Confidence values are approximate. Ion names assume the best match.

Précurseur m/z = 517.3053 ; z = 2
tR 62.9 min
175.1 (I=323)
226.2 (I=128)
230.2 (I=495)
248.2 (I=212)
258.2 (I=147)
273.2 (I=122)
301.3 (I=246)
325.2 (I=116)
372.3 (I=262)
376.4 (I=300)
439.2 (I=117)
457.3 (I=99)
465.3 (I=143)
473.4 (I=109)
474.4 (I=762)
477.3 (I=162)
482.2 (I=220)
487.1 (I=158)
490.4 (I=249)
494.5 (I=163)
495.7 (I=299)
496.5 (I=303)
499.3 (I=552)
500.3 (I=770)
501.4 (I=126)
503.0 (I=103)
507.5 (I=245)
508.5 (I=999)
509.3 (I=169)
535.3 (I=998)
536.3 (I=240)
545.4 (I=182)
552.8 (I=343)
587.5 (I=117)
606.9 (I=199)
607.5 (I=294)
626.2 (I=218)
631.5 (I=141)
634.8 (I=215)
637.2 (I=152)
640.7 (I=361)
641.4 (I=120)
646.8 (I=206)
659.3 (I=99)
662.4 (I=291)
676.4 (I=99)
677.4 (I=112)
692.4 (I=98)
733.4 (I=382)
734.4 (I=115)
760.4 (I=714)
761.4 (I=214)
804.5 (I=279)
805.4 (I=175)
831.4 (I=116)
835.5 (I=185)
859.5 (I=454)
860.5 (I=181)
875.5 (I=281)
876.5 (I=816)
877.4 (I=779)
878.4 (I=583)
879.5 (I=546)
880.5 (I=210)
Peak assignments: y1+ at 175.1, a1+ at 273.2, b1+ at 301.3, b2+ at 372.3, y4-NH3+ at 482.2, y4+ at 499.3, p-H2O++ at 508.5, b3+ at 535.3, b3+ iso1 at 536.3, y5+ at 662.4, y6+ at 733.4, y6+ iso1 at 734.4, b5+ at 760.4, b5+ iso1 at 761.4, b6+ at 859.5, b6+ iso1 at 860.5
Likeliest peptide: (tmt)-AAYPQVR
Probability correct: 95%
Other possibilities: none
Formula: C44[13C]4H77N12[15N]O12
Share of listed intensity explained: 34%
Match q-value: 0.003
Protein's organism: Homo sapiens
Residues the ladder does not order: P4-Q5

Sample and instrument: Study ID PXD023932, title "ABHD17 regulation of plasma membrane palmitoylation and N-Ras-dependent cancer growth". The sample originates from Homo sapiens. Protein digestion was performed with trypsin. Acquired with CID fragmentation. Fragment tolerance: 0.5 m/z.